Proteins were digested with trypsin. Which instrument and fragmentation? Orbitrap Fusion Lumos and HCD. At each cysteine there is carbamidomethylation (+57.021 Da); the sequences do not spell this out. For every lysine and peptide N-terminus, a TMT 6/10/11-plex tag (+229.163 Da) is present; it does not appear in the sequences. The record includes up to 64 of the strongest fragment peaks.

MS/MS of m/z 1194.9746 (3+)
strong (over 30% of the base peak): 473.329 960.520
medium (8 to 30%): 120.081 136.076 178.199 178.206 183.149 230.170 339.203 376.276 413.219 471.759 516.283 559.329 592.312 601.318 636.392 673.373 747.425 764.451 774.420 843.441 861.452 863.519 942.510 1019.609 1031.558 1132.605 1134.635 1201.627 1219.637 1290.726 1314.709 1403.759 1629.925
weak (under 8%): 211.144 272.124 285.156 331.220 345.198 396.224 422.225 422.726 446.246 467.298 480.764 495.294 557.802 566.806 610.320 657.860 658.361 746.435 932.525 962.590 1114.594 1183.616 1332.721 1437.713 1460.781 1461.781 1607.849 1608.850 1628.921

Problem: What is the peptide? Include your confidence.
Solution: DTLNTSVATSIAGFFAEPIQGVN[Deamidated]GVVQYPK
Match confidence: 99%

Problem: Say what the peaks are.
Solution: 473.329 (y2), 960.520 (b7), 1134.635 (y8), 1031.558 (b8), 861.452 (b6), 636.392 (y3), 1019.609 (y7), 843.441 (b6-H2O), 1201.627 (b10-H2O), 863.519 (y5), 764.451 (y4), 1132.605 (b9), 376.276 (y1), 673.373 (b4), 230.170 (intact tag), 183.149 (PI-CO internal), 339.203 (PIQ internal), 120.081 (immonium F), 1219.637 (b10), 942.510 (b7-H2O), 774.420 (b5), 1403.759 (b12), 1290.726 (y10), 747.425 (y4-NH3), 1314.709 (b11-H2O), 559.329 (b3), 136.076 (immonium Y), 1628.921 (y13), 1461.781 (b13 isotope), 1332.721 (b11), 932.525 (a7), 1460.781 (b13), 396.224 (PIQG internal), 285.156 (QGV internal), 1114.594 (b9-H2O), 610.320 (PIQGVN[Deamidated] internal), 1608.850 (b14 isotope), 345.198 (b1), 272.124 (GVN[Deamidated] internal), 446.246 (b2), 211.144 (PI internal), 495.294 (PIQGV internal), 1607.849 (b14), 962.590 (y6)

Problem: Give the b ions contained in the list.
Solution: b1, b2, b3, b4, b5, b6, b7, b8, b9, b10, b11, b12, b13 and b14.

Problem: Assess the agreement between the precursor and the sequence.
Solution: Calculation gives m/z 1194.9747, hence an error of -0.1 ppm.

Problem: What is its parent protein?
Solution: Alanine--glyoxylate aminotransferase 2, mitochondrial (Agxt2, Q3UEG6), residues 270 to 299.

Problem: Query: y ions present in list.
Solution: y1, y2, y3, y4, y5, y6, y7, y8, y10 and y13.